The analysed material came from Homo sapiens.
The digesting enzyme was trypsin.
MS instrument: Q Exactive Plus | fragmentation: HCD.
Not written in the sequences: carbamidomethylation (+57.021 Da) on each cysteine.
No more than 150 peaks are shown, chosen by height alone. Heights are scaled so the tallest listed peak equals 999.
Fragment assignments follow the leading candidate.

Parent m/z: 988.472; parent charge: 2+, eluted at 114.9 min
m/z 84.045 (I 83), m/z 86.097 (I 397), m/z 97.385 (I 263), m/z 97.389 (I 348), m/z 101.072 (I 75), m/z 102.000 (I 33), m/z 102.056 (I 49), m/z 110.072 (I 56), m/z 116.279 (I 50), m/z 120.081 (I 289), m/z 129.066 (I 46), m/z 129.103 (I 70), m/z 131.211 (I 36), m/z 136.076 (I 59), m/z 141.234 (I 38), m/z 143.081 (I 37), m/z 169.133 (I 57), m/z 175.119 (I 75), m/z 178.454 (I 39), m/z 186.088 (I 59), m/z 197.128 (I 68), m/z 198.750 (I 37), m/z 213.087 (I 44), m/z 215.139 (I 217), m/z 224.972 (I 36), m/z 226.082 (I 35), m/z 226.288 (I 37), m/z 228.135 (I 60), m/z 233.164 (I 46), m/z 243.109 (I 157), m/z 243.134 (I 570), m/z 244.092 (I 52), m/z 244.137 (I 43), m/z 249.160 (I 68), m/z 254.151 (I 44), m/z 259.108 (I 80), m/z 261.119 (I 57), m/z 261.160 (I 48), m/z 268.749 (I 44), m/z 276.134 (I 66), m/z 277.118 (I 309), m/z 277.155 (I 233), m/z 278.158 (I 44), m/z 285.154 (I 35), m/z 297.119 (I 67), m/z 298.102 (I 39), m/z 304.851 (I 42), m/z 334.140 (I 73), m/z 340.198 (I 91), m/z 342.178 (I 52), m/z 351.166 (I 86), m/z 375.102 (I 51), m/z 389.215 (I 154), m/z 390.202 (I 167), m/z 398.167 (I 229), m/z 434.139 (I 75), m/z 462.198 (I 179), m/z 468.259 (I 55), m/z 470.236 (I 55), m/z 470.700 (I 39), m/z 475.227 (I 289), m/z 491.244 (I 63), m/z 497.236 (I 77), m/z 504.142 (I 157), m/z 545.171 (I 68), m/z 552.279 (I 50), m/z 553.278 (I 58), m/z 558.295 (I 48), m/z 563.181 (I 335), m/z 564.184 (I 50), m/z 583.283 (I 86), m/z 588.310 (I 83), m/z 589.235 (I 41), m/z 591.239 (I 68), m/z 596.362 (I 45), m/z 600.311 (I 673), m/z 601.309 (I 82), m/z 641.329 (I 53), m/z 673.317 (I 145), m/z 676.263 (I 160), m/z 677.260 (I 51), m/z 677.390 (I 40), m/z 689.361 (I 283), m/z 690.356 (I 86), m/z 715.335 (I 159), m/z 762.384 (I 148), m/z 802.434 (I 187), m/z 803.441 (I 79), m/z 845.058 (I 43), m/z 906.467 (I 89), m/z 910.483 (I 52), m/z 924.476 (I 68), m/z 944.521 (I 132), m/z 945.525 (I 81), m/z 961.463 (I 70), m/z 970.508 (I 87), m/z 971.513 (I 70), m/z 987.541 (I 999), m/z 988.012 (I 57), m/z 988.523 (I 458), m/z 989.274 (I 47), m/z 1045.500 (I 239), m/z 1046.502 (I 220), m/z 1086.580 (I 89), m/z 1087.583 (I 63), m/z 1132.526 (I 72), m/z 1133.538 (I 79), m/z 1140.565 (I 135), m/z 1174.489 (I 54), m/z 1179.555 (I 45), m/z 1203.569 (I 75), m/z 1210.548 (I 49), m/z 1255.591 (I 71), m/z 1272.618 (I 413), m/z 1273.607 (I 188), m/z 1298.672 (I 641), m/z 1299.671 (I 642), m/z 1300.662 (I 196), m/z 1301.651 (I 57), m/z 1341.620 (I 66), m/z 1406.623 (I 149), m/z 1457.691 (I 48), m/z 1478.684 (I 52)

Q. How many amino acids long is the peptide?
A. 17 residues in total.

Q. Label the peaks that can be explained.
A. immonium E-H2O = 84.045, immonium L/I = 86.097, immonium Q = 101.072, immonium E = 102.056, immonium F = 120.081, a2 = 215.139, y2-H2O = 243.109, b2 = 243.134, y2-NH3 = 244.092, b2 13C = 244.137, y2 = 261.119, internal FEG = 334.140, internal PNK = 340.198, y3 = 389.215, b3 = 390.202, internal FEGQ = 462.198, internal PNKQ = 468.259, internal PVDFV = 558.295, y5-NH3 = 583.283, y5 = 600.311, y5 13C = 601.309, internal PVDFVD = 673.317, y6 = 715.335, y8 = 961.463, y11-NH3 = 1255.591, y11 = 1272.618, y13 = 1457.691

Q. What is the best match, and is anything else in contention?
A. IEFEGQPVDFVDPNKQN
Certainty: 99%

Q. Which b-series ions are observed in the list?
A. b2 and b3.

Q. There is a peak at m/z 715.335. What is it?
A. The ion y6 gives the peak at m/z 715.335; it corresponds to the last 6 residues (DPNKQN), charge 1+.

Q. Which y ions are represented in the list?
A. y2, y3, y5, y6, y8, y11 and y13.

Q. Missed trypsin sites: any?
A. 1 skipped, after K15.